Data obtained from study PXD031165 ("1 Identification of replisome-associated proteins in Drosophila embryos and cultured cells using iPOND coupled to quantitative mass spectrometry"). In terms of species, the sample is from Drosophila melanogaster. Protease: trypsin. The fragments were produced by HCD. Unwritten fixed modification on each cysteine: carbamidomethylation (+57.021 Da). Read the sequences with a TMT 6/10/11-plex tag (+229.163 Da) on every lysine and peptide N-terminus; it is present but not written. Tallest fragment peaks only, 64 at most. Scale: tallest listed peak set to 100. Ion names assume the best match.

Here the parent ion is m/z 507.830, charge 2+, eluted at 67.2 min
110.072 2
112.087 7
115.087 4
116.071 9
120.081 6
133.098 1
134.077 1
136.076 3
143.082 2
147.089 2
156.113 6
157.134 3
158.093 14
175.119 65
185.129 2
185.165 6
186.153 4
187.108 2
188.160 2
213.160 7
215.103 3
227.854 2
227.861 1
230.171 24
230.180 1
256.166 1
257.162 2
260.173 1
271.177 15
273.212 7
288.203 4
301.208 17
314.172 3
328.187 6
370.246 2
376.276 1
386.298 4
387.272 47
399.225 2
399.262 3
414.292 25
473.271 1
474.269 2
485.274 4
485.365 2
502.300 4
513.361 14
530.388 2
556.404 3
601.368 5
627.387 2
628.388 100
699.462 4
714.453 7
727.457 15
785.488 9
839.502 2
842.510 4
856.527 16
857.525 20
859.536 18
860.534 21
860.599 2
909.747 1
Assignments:
175.119 → y1
288.203 → y2
387.272 → y3
502.300 → y4
601.368 → y5
714.453 → y6
301.208 → b1
414.292 → b2
513.361 → b3
628.388 → b4
727.457 → b5
158.093 → y1-NH3
271.177 → y2-NH3
370.246 → y3-NH3
485.274 → y4-NH3
273.212 → a1
386.298 → a2
485.365 → a3
699.462 → a5
185.165 → internal LV-CO
187.108 → internal VD-CO
213.160 → internal LV
215.103 → internal VD
314.172 → internal VDV
328.187 → internal LVD
112.087 → imm. R-NH3
230.171 → cleaved tag
Top candidate: ALVDVLR (very high, 99%)
Modified residues: only the fixed ones
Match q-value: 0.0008
Protein: ATP-dependent RNA helicase p62 (Rm62, P19109)
Position in protein: 644-650
Residues whose order the peaks leave open: none